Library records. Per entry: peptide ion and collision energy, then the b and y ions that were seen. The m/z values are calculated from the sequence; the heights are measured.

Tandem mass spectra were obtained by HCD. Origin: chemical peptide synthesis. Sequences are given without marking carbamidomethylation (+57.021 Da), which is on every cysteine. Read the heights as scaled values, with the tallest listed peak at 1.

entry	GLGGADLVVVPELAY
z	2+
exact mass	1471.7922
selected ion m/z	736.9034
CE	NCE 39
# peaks
171.11[0.104] b2
182.08[1.000] y1
228.13[0.048] b3
253.12[0.447] y2
285.16[0.034] b4
356.19[0.070] b5
366.20[0.061] y3
471.22[0.162] b6
584.30[0.161] b7
592.30[0.166] y5
683.37[0.256] b8
691.37[0.028] y6
782.44[0.226] b9
881.51[0.104] b10
1107.60[0.027] b12
END

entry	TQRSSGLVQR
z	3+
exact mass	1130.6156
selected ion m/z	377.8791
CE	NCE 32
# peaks
175.12[0.590] y1
193.61[0.018] b3^2+
201.63[0.037] y3^2+
230.11[0.031] b2
303.18[0.698] y2
386.21[0.073] b3
402.25[1.000] y3
451.76[0.107] y8^2+
473.25[0.031] b4
515.33[0.134] y4
515.79[0.290] y9^2+
560.28[0.044] b5
572.35[0.213] y5
617.30[0.570] b6
659.38[0.098] y6
730.38[0.150] b7
746.42[0.077] y7
END

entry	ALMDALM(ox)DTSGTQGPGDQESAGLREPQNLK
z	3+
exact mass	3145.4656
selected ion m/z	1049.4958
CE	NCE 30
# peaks
185.13[0.746] b2
260.20[0.124] y2
316.17[0.060] b3
374.24[0.157] y3
431.20[0.429] b4
442.75[0.098] y7^2+
502.23[0.516] b5
599.35[0.397] y5
606.84[0.163] y11^2+
615.32[0.221] b6
728.39[0.092] y6
735.39[0.145] y13^2+
762.35[0.167] b7
792.90[0.106] y14^2+
869.94[0.453] y16^2+
884.49[0.078] y7
898.45[1.000] y17^2+
962.48[0.191] y18^2+
978.43[0.067] b9
1013.00[0.153] y19^2+
1041.51[0.654] y20^2+
1054.60[0.150] y9
1085.03[0.593] y21^2+
1135.55[0.390] y22^2+
1193.07[0.437] y23^2+
1212.67[0.105] y11
1266.59[0.543] y24^2+
1323.13[0.230] y25^2+
1469.77[0.157] y13
END

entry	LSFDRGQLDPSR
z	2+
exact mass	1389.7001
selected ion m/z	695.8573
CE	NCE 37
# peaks
175.12[0.240] y1
201.12[0.031] b2
262.15[0.013] y2
359.20[1.000] y3
463.22[0.005] b4
464.75[0.048] y8^2+
474.23[0.014] y4
522.27[0.003] y9^2+
587.31[0.011] y5
619.32[0.039] b5
639.32[0.005] y11^2+
676.34[0.018] b6
715.37[0.010] y6
772.39[0.045] y7
804.40[0.021] b7
917.48[0.025] b8
1032.51[0.614] b9
1216.60[0.004] b11
END

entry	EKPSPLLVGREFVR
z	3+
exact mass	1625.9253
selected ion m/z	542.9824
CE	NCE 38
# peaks
175.12[0.172] y1
258.14[0.010] b2
274.19[0.010] y2
353.70[0.002] y5^2+
355.20[0.004] b3
382.21[0.009] y6^2+
421.26[0.041] y3
431.75[0.021] y7^2+
442.23[0.001] b4
488.29[0.057] y8^2+
544.83[0.040] y9^2+
550.30[0.014] y4
593.36[0.357] y10^2+
636.87[0.204] y11^2+
685.40[1.000] y12^2+
706.40[0.005] y5
749.45[0.004] y13^2+
763.42[0.010] y6
765.45[0.004] b7
862.49[0.010] y7
921.54[0.004] b9
975.57[0.007] y8
1088.66[0.003] y9
1185.71[0.006] y10
1272.74[0.002] y11
END

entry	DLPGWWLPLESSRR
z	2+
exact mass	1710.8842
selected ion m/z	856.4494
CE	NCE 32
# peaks
175.12[0.076] y1
229.12[0.015] b2
326.17[0.004] b3
331.22[0.005] y2
383.19[0.022] b4
418.25[0.004] y3
422.74[0.023] y7^2+
479.28[0.020] y8^2+
505.28[0.049] y4
569.27[0.023] b5
572.32[0.036] y9^2+
634.33[0.008] y5
665.36[0.043] y10^2+
693.87[0.041] y11^2+
742.39[0.551] y12^2+
755.35[0.029] b6
798.94[1.000] y13^2+
844.46[0.149] y7
868.44[0.017] b7
957.55[0.047] y8
1143.63[0.044] y9
1329.71[0.006] y10
1386.73[0.011] y11
1483.78[0.010] y12
1537.78[0.014] b13
END

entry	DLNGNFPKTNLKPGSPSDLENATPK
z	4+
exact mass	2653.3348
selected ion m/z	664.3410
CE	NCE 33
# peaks
147.11[0.316] y1
229.12[0.380] b2
244.17[1.000] y2
345.21[0.129] y3
530.29[0.241] y5
536.27[0.167] y10^2+
628.31[0.084] b18^3+
656.82[0.481] y13^2+
659.34[0.353] y6
771.40[0.216] y22^3+
772.42[0.249] y7
804.40[0.161] b23^3+
809.42[0.350] y23^3+
884.45[0.120] b17^2+
884.96[0.101] y17^2+
887.45[0.127] y8
941.97[0.113] b18^2+
974.48[0.119] y9
987.49[0.125] b9
997.53[0.188] y19^2+
1071.53[0.393] y10
1215.59[0.189] y12
1312.64[0.594] y13
END

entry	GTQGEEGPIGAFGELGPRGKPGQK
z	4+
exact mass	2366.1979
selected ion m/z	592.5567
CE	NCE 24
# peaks
147.11[0.003] y1
159.08[0.043] b2
287.14[0.024] b3
344.16[0.023] b4
408.57[0.003] y12^3+
429.25[0.014] y4
434.26[0.006] y8^2+
457.59[0.131] y13^3+
462.77[0.025] y9^2+
473.20[0.051] b5
481.27[0.041] y14^3+
500.28[0.094] y15^3+
519.31[0.021] y10^2+
537.97[0.002] y16^3+
570.32[0.099] y17^3+
583.84[0.032] y11^2+
589.33[0.094] y18^3+
602.24[0.023] b6
612.35[0.433] y12^2+
632.34[0.039] y19^3+
659.26[0.105] b7
675.36[0.016] y20^3+
679.34[0.004] b21^3+
685.88[0.529] y13^2+
694.36[0.125] y21^3+
721.40[0.201] y14^2+
737.05[0.080] y22^3+
749.91[1.000] y15^2+
756.32[0.068] b8
806.45[0.093] y16^2+
854.98[0.034] y17^2+
869.40[0.041] b9
883.49[0.028] y18^2+
926.42[0.044] b10
948.01[0.009] y19^2+
997.46[0.036] b11
END

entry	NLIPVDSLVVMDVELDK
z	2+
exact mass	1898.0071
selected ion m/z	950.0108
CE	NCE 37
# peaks
147.11[0.074] y1
228.13[1.000] b2
262.14[0.142] y2
341.22[0.461] b3
375.22[0.075] y3
504.27[0.186] y4
603.33[0.153] y5
718.36[0.162] y6
849.40[0.249] y7
948.47[0.234] y8
1047.54[0.159] y9
1247.66[0.072] y11
1362.68[0.075] y12
1558.80[0.198] y14
END

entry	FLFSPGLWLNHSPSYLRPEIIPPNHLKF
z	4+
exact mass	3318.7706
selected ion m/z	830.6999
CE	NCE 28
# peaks
166.09[0.110] y1
261.16[1.000] b2
294.18[0.286] y2
408.23[0.163] b3
495.26[0.083] b4
544.32[0.121] y4
649.33[0.052] b6
658.37[0.068] y5
700.36[0.074] b12^2+
748.89[0.066] b13^2+
787.46[0.807] y13^2+
852.47[0.257] y7
853.46[0.251] y21^3+
912.51[0.070] y15^2+
942.51[0.312] y24^3+
948.50[0.062] b8
961.04[0.116] y16^2+
971.52[0.145] y25^3+
971.84[0.552] b25^3+
1004.55[0.165] y17^2+
1008.53[0.114] b17^2+
1020.55[0.152] y26^3+
1073.08[0.109] y18^2+
1121.58[0.077] b19^2+
1130.11[0.092] y19^2+
1186.65[0.082] y20^2+
END

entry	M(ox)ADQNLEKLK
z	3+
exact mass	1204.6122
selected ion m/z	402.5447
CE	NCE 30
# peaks
147.11[0.515] y1
219.08[0.127] b2
260.20[0.533] y2
315.71[0.141] y5^2+
334.11[0.093] b3
388.29[0.465] y3
462.17[0.146] b4
494.28[0.178] y8^2+
517.33[1.000] y4
529.80[0.082] y9^2+
576.21[0.128] b5
630.42[0.287] y5
744.46[0.187] y6
END